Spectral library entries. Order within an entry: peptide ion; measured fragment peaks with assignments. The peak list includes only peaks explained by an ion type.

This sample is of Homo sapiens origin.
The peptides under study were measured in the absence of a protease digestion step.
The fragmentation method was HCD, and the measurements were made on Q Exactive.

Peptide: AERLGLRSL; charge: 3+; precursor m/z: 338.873
472.288	1.000 "y8 2+"
86.097	0.709 "immonium L/I"
407.767	0.339 "y7 2+"
463.283	0.173 "y8-H2O 2+"
545.341	0.142 "y5"
132.102	0.121 "y1"
173.092	0.120 "a2"
375.235	0.101 "y3"
102.055	0.083 "immonium E"
488.321	0.072 "y4"
357.186	0.064 "b3"
201.087	0.046 "b2"
219.134	0.045 "y2"
658.427	0.043 "y6"
84.045	0.036 "immonium E-H2O"
179.098	0.036 "b3 2+"
527.294	0.035 "b5"
398.745	0.033 "b7 2+"
201.123	0.022 "y2-H2O"
286.152	0.017 "int ER"
Reliability: very strong